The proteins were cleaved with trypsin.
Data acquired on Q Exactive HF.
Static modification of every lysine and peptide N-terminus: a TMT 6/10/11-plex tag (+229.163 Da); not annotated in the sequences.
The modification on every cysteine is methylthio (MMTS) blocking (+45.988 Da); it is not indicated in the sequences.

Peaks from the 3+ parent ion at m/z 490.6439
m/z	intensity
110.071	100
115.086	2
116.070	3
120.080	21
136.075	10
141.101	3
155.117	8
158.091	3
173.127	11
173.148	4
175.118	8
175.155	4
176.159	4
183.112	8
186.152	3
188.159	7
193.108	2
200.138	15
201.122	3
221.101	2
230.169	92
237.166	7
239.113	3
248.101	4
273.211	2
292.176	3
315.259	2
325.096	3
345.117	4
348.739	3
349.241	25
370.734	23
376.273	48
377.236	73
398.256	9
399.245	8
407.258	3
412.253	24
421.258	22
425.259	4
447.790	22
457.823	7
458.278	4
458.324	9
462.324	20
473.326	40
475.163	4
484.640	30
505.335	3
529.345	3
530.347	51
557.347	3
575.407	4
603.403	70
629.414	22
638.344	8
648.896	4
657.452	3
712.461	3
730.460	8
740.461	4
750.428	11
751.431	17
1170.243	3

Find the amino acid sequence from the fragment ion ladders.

For precursor m/z 490.6439 and charge 3+: neutral mass 1468.910 Da.

Take water plus a proton (19.018) as the start and read the y series from the C-terminus:
y1 376.273: +357.255 = K(+229.16)
y2 473.326: +97.053 = P
y3 530.347: +57.021 = G
y4 629.414: +99.067 = V
y5 730.460: +101.046 = T
Step from the last y ion to MH+: 739.46 = a gap of unknown composition

The b series is read from the N-terminus and starts from a proton (1.007):
b1 377.236: +376.229 = F with the terminal +229.16
b3 603.403: +226.167 = a mass that would fit L/I + L/I
b4 740.461: +137.058 = H

So far the sequence reads F[226.167]HTVGPK, with masses in place of the unread parts.

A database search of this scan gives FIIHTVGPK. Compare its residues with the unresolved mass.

II accounts for the 226.167 gap (calc. 226.168).
Whole peptide: calculated 1468.917 Da, measured 1468.910.

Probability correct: 0.99
Annotation:
mz,ion
376.27,y1
473.33,y2
237.17,y2^2
530.35,y3
629.41,y4
730.46,y5
377.24,b1
603.40,b3
740.46,b4
370.73,b4^2
421.26,b5^2
425.26,y6-H2O^2
412.25,b5-H2O^2
349.24,a1
462.32,a2
575.41,a3
712.46,a4
484.64,p-H2O^3
173.13,TV-CO internal
183.11,TV-H2O internal
201.12,TV internal
221.10,HT-H2O internal
239.11,HT internal
110.07,immonium H
120.08,immonium F
230.17,tag ion